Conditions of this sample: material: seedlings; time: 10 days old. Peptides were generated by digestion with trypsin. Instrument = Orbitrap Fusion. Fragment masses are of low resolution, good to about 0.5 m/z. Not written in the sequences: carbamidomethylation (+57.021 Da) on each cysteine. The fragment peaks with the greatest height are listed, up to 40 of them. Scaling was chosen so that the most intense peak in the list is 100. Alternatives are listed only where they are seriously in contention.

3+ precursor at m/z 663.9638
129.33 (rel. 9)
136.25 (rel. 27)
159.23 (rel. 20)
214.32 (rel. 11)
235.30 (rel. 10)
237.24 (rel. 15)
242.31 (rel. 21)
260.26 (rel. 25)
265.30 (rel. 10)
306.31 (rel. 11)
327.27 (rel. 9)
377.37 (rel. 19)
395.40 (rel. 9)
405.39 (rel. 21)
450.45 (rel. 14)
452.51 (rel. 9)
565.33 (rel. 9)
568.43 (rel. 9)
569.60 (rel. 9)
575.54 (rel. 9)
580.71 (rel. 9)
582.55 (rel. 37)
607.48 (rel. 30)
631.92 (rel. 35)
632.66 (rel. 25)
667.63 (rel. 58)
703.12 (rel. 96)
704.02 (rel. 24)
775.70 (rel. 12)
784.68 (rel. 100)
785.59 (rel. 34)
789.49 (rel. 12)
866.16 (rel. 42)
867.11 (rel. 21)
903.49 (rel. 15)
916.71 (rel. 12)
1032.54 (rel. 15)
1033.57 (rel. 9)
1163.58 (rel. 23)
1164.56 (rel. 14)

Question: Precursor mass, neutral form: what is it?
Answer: From (m/z − 1.00728) × 3 we get 1988.870 Da.

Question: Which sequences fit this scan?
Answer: TGTYYAAVMENHSDFAGR
Reliability: almost certain
Next best: -

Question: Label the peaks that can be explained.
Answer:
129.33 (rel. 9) unassigned
136.25 (rel. 27) imm(Y)
159.23 (rel. 20) b2
214.32 (rel. 11) y2-H2O
235.30 (rel. 10) unassigned
237.24 (rel. 15) unassigned
242.31 (rel. 21) b3-H2O
260.26 (rel. 25) b3
265.30 (rel. 10) unassigned
306.31 (rel. 11) unassigned
327.27 (rel. 9) unassigned
377.37 (rel. 19) unassigned
395.40 (rel. 9) y7(2+) or a4
405.39 (rel. 21) unassigned
450.45 (rel. 14) y4
452.51 (rel. 9) y8(2+)
565.33 (rel. 9) y5
568.43 (rel. 9) b5-H2O
569.60 (rel. 9) unassigned
575.54 (rel. 9) unassigned
580.71 (rel. 9) unassigned
582.55 (rel. 37) y10(2+)
607.48 (rel. 30) unassigned
631.92 (rel. 35) y11(2+)
632.66 (rel. 25) unassigned
667.63 (rel. 58) y12(2+)
703.12 (rel. 96) y13(2+)
704.02 (rel. 24) unassigned
775.70 (rel. 12) y14-H2O(2+)
784.68 (rel. 100) y14(2+)
785.59 (rel. 34) unassigned
789.49 (rel. 12) y7
866.16 (rel. 42) y15(2+)
867.11 (rel. 21) unassigned
903.49 (rel. 15) y8
916.71 (rel. 12) y16(2+)
1032.54 (rel. 15) y9
1033.57 (rel. 9) y9 M+1
1163.58 (rel. 23) y10
1164.56 (rel. 14) y10 M+1

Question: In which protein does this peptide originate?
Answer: Probable histone-arginine methyltransferase 1.3 (PRMT13, Q84W92), residues 168 to 185; it is shared, with other genes numbering 2.

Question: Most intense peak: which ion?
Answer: m/z 784.68 is labelled y14(2+), which refers to the last 14 residues (YAAVMENHSDFAGR), charge 2+.

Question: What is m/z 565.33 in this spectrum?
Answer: The peak at m/z 565.33 is assigned to y5, which represents the last 5 residues (DFAGR), charge 1+.